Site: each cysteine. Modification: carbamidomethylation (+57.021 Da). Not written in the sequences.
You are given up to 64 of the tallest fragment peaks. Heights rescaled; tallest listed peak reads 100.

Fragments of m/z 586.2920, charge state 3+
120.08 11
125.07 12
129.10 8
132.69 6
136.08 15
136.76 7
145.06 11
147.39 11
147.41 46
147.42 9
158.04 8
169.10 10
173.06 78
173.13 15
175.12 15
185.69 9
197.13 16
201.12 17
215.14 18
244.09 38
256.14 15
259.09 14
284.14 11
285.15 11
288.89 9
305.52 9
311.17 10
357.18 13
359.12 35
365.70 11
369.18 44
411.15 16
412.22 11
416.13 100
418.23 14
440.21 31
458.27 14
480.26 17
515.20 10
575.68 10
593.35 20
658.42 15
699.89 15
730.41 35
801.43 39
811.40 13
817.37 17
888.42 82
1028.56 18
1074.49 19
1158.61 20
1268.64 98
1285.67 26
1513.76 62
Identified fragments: Imm-F at 120.08; a2 at 145.06; b2 at 173.06; y1 at 175.12; int(IT-H2O) at 197.13; int(IT) at 215.14; b3 at 244.09; int(DIQ) at 357.18; b4 at 359.12; y6^2 at 365.70; y4 at 480.26; y5 at 593.35; y6 at 730.41; y7 at 801.43; y9 at 1028.56; y11-NH3 at 1268.64; y11 at 1285.67; y13 at 1513.76
Proposed peptide: DGADIQENLAHITGFR
Probability: 0.99
Close rivals: none
Molecular formula: C75H117N23O26
Precursor mass error: +0.1 ppm
Protein: Glutaredoxin-2, mitochondrial (LOC113492949, A0A7E5VE04)
Protein positions: 67-82
Species: Trichoplusia ni
Precursor neutral mass: 1755.854 Da

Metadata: Organisms in this study: Spodoptera frugiperda and Trichoplusia ni. The proteins were cleaved with trypsin. The peak lists were processed by MaxQuant, which moves fragments of known charge to their 1+ m/z.